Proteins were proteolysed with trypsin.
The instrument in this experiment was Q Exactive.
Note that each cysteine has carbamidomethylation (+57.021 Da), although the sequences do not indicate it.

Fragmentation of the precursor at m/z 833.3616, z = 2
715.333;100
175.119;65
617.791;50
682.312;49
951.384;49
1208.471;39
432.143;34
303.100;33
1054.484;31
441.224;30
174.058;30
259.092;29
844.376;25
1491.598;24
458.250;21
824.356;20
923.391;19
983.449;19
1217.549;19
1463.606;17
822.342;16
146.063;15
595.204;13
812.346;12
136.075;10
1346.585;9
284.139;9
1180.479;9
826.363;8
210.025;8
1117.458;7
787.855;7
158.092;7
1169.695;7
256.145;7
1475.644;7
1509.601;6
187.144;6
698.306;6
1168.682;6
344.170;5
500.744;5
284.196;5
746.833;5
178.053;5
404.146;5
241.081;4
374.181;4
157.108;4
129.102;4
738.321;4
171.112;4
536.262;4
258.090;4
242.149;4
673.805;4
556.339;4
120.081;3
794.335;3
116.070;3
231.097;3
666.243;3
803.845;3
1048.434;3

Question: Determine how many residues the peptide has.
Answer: It has 12 residues.

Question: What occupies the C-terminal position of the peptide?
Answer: R (arginine).

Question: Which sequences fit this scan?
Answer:
1. (+42.01)-MEEYAREPCPWR (confidence 0.99)

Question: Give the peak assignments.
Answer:
- immonium Y, 136.075
- a1, 146.063
- y1-H2O, 157.108
- y1-NH3, 158.092
- b1, 174.058
- y1, 175.119
- int. EE-CO, 231.097
- int. EE-H2O, 241.081
- int. PW-CO, 256.145
- int. PC, 258.090
- int. EE, 259.092
- int. PW, 284.139
- b2, 303.100
- y2-NH3, 344.170
- a3, 404.146
- b3, 432.143
- y3-NH3, 441.224
- y3, 458.250
- y7++, 500.744
- y8++, 536.262
- b4, 595.204
- y9++, 617.791
- b5, 666.243
- y10-NH3++, 673.805
- y10++, 682.312
- y5-NH3, 698.306
- y5, 715.333
- y11-NH3++, 738.321
- y11++, 746.833
- b6, 822.342
- precursor-H2O++, 824.356
- y6-H2O, 826.363
- y6, 844.376
- a7, 923.391
- b7, 951.384
- y7-NH3, 983.449
- b8, 1048.434
- y8-NH3, 1054.484
- a9, 1180.479
- b9, 1208.471
- y9-NH3, 1217.549
- y10-NH3, 1346.585
- a11, 1463.606
- y11-NH3, 1475.644
- b11, 1491.598

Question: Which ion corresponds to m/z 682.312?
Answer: m/z 682.312 is due to y10++, that is, the last 10 residues (EYAREPCPWR), charge 2+.

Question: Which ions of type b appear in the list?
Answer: b1, b2, b3, b4, b5, b6, b7, b8, b9 and b11.

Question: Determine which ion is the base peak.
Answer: For m/z 715.333, the assignment is y5: the last 5 residues (PCPWR), charge 1+.

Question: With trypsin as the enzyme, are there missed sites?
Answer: n = 1; after R6.